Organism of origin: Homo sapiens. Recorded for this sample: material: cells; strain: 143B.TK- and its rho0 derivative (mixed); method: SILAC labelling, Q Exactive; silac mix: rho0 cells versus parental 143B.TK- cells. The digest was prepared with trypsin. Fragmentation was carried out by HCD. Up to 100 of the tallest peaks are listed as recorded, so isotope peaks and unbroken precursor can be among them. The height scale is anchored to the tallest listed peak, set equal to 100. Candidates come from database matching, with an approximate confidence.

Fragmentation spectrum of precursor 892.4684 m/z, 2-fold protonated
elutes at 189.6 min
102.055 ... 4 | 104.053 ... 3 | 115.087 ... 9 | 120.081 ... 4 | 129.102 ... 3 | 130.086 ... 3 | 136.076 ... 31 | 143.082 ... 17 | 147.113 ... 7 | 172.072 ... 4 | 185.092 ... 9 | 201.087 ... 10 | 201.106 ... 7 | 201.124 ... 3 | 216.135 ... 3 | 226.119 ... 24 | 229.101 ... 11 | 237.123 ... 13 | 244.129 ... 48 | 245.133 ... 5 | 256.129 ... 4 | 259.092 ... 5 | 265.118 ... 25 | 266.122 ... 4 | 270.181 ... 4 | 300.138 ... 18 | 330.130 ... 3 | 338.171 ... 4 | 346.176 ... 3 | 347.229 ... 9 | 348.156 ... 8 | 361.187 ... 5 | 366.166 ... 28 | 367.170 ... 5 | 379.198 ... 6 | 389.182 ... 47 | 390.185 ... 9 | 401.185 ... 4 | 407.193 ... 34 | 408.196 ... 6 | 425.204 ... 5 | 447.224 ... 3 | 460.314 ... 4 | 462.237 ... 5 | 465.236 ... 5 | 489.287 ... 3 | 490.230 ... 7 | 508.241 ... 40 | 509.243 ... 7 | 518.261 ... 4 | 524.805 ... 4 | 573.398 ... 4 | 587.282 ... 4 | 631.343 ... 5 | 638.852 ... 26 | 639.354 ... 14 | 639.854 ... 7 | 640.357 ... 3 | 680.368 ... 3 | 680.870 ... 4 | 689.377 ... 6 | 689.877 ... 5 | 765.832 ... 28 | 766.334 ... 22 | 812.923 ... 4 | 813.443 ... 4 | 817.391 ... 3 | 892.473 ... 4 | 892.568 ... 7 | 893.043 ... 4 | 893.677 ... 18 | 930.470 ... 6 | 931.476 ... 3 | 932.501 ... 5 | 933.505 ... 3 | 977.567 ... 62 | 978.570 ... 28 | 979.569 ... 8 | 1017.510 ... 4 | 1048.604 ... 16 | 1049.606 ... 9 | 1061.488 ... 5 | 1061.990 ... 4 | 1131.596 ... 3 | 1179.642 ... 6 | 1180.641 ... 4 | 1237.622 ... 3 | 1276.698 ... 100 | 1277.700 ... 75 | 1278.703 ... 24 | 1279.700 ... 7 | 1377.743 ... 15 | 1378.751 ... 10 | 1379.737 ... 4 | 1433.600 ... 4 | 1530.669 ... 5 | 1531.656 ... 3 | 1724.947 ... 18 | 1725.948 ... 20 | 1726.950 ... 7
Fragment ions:
  104.053 Imm-M
  115.087 a1
  129.102 y1-H2O
  130.086 y1-NH3
  136.076 Imm-Y
  143.082 b1
  147.113 y1
  201.106 internal PM-CO
  201.124 internal IS
  216.135 a2
  226.119 b2-H2O
  229.101 internal PM
  237.123 internal TY-CO
  244.129 b2
  245.133 b2 M+1
  265.118 internal TY
  266.122 internal TY M+1
  300.138 internal PMA
  347.229 y3
  348.156 internal TYT-H2O
  366.166 internal TYT
  367.170 internal TYT M+1
  379.198 a3
  389.182 b3-H2O
  390.185 b3-H2O M+1
  401.185 internal TPMA
  407.193 b3
  408.196 b3 M+1
  460.314 y4
  489.287 y9 2+
  490.230 b4-H2O
  508.241 b4
  509.243 b4 M+1
  518.261 internal PGSYL
  524.805 y10 2+
  573.398 y5
  587.282 b5-H2O
  631.343 internal PGSYLI
  638.852 y12 2+
  639.354 y12 2+ M+1
  639.854 y12 2+ M+2
  640.357 y12 2+ M+3
  680.368 y13-H2O 2+
  680.870 y13-H2O 2+ M+1
  689.377 y13 2+
  689.877 y13 2+ M+1
  812.923 y15-NH3 2+
  892.473 parent 2+
  977.567 y9
  978.570 y9 M+1
  979.569 y9 M+2
  1048.604 y10
  1049.606 y10 M+1
  1179.642 y11
  1180.641 y11 M+1
  1276.698 y12
  1277.700 y12 M+1
  1278.703 y12 M+2
  1279.700 y12 M+3
  1377.743 y13
  1378.751 y13 M+1
Proposed sequence: [+43.0058]-VTYTPMAPGSYLISIK [99%]
PTMs: carbamylation on the N-terminus
Chemical formula: C82H130N18O24S
Matched intensity: 78%
Order not shown by the fragments: P8-Y11, S14-I15